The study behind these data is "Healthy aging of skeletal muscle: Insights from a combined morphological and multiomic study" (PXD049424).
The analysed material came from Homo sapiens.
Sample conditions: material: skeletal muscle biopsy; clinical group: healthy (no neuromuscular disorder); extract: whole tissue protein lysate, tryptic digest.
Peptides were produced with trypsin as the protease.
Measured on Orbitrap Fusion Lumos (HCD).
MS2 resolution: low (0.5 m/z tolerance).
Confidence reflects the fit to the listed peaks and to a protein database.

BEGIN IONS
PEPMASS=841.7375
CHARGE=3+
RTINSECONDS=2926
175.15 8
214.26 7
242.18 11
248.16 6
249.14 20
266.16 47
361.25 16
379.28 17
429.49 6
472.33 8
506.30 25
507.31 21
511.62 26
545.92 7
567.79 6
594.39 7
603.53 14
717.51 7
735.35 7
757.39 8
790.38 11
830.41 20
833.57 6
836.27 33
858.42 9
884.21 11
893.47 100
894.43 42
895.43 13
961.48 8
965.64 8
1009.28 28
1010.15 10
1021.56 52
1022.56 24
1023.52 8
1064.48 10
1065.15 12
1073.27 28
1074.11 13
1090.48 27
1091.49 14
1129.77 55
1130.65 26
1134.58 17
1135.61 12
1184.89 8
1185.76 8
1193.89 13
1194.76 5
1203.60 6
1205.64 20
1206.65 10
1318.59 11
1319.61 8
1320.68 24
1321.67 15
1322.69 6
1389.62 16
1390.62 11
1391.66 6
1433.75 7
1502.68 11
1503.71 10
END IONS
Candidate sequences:
1. HQIQSYTCEIDALKGTNDSLMR	99%
Modified residues: none
Chemical formula: C105H171N31O37S2
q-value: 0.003
Source protein: Desmin (DES, P17661)
Protein positions: 326-347
Species: Homo sapiens
Order not fixed by the main ion series: Q4-S5, G15-T16, N17-D18, S19-M21
Peak labels:
* 893.47 = y8
* 1129.77 = y20^2
* 1021.56 = y9
* 266.16 = b2
* 894.43 = y8 13C
* 1073.27 = y19^2
* 1009.28 = y18^2 or b18^2
* 1090.48 = b9
* 506.30 = y4
* 1320.68 = y12
* 1022.56 = y9 13C
* 1205.64 = y11
* 830.41 = a7
* 249.14 = b2-NH3
* 379.28 = b3 or b6^2
* 1134.58 = y10
* 361.25 = b3-H2O
* 1389.62 = b12
* 1321.67 = y12 13C
* 603.53 = y11^2
* 1091.49 = b9 13C
* 1193.89 = y21^2
* 1135.61 = y10 13C
* 1318.59 = b11
* 1390.62 = b12 13C
* 1502.68 = b13
* 884.21 = y16^2
* 1206.65 = y11 13C
* 1064.48 = y19-NH3^2 or y19-H2O^2
* 1503.71 = b13 13C
* 858.42 = b7
* 961.48 = b8
* 175.15 = y1
* 757.39 = b6
* 965.64 = y17^2
* 1319.61 = b11 13C
* 735.35 = y6
* 545.92 = b9^2
* 594.39 = b5
* 1433.75 = y13
* 717.51 = y13^2
* 567.79 = y10^2
* 1203.60 = b10
* 833.57 = y15^2
* 248.16 = b2-H2O